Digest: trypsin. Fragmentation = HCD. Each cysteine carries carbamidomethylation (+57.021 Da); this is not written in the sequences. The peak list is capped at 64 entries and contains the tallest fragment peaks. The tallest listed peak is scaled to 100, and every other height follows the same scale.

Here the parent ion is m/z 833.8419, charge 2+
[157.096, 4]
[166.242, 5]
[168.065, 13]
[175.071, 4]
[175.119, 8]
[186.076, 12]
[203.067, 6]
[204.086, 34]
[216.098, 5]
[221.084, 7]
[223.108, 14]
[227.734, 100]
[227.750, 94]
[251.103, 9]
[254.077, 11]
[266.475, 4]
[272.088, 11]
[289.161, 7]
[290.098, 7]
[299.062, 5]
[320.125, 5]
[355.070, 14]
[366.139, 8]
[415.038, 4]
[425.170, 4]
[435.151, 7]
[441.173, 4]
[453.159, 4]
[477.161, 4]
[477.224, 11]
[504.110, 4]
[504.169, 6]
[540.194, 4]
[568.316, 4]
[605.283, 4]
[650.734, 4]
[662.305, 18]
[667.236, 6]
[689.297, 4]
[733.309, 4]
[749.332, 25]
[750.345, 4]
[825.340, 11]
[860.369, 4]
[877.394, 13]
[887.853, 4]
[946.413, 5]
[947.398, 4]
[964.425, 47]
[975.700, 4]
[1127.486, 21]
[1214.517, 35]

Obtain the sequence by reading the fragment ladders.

Neutral mass 1665.669 Da (precursor m/z 833.8419, 2+).

y-ion series, C-terminus onward, starting at 19.018 (water plus a proton):
y1 175.119: +156.101 = R
y2 289.161: +114.042 = N
y4 477.224: +188.063 = possibly G + M, or S + T (order not shown)
y5 605.283: +128.059 = Q
y6 662.305: +57.022 = G
y7 749.332: +87.027 = S
y8 877.394: +128.062 = Q
y9 964.425: +87.031 = S
y10 1127.486: +163.061 = Y
y11 1214.517: +87.031 = S
Interval from the last y ion to the full peptide (MH+): 452.16 = a stretch of undetermined residues

b series, N-terminal end first, starting from the mass of a proton (1.007):
b2 203.067: +202.060 = possibly A + M, or D + S (order not shown)
b3 290.098: +87.031 = S
b4 453.159: +163.061 = Y
b5 540.194: +87.035 = S

These singly charged ions give only part of the sequence: <202.060>SYSYSQSGQ<188.063>NR.

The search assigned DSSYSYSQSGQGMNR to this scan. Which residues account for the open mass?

- DS: calculated 202.059, observed 202.060
- GM: calculated 188.062, observed 188.063
The peptide's calculated mass is 1665.669 Da.

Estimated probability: 99%
Annotated peaks: 964.425 = y(9), 1214.517 = y(11), 749.332 = y(7), 1127.486 = y(10), 662.305 = y(6), 877.394 = y(8), 272.088 = b(3)-H2O, 477.224 = y(4), 175.119 = y(1), 290.098 = b(3), 435.151 = b(4)-H2O, 289.161 = y(2), 203.067 = b(2), 946.413 = y(9)-H2O, 860.369 = y(8)-NH3, 540.194 = b(5), 605.283 = y(5), 175.071 = a(2), 689.297 = y(12)++, 947.398 = y(9)-NH3, 453.159 = b(4)